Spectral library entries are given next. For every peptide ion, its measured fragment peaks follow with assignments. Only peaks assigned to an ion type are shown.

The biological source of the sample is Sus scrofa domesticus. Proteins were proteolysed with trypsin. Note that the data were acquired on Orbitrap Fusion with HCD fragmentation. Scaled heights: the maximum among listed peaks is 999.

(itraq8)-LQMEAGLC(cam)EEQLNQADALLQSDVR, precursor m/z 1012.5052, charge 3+
1329.6776, 203 y12; 1207.6008, 174 b8; 1087.5763, 356 y10
1047.5820, 477 b7; 1016.5360, 428 y9; 934.4911, 711 b6
901.5146, 411 y8; 877.4738, 382 b5; 830.4718, 244 y7
806.4312, 428 b4; 717.3923, 314 y6; 677.3923, 244 b3
604.3054, 302 y5; 546.3502, 397 b2; 476.2486, 206 y4
419.1239, 155 C(cam)EE internal; 418.2928, 517 b1; 290.0818, 200 C(cam)E internal
274.1874, 999 y2; 258.1078, 172 EQ internal; 242.1491, 121 QL internal
240.0976, 130 EQ-H2O internal; 175.1192, 491 y1; 133.0430, 166 imm C(cam)
Confidence: 0.99

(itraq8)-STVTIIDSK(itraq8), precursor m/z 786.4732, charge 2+
1034.5970, 396 b7; 980.5900, 274 y6; 919.5746, 211 b6
806.4942, 406 b5; 788.4791, 232 b5-H2O; 766.4625, 271 y4
693.4020, 548 b4; 675.3919, 439 b4-H2O; 653.3801, 367 y3
592.3577, 412 b3; 574.3487, 243 b3-H2O; 564.3593, 165 a3
538.3461, 767 y2; 493.2882, 303 b2; 475.2831, 175 b2-H2O
451.3146, 999 y1; 392.2402, 434 b1
Confidence: 0.99

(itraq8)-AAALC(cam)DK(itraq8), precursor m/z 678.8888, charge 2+
906.4586, 300 b6; 839.4563, 160 y4; 726.3730, 201 y3
631.4033, 261 b4; 566.3405, 108 y2; 518.3200, 554 b3
490.3259, 255 a3; 451.3137, 999 y1; 305.2076, 527 tag ion
Confidence: 0.85

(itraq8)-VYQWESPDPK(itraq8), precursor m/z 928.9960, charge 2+
1309.6055, 139 b8; 1097.5464, 105 b6; 1010.5149, 109 b5
881.4773, 107 b4; 847.4677, 44 y5; 760.4423, 96 y4
695.4052, 214 b3; 667.4046, 84 a3; 567.3433, 170 b2
548.3675, 999 y2; 539.3439, 52 a2; 530.3586, 45 y2-H2O
451.3138, 278 y1; 404.2769, 797 b1; 376.2821, 123 a1
305.2083, 235 tag ion; 136.0759, 47 imm Y
Confidence: 0.99

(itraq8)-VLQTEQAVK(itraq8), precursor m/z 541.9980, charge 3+
875.5102, 72 b5; 746.4669, 61 b4; 732.4511, 47 y4-NH3
728.4594, 80 b4-H2O; 645.4200, 189 b3; 621.4183, 103 y3
517.3611, 300 b2; 451.3139, 999 y1; 404.2762, 644 b1
376.2832, 66 a1; 305.2075, 295 tag ion
Confidence: 0.99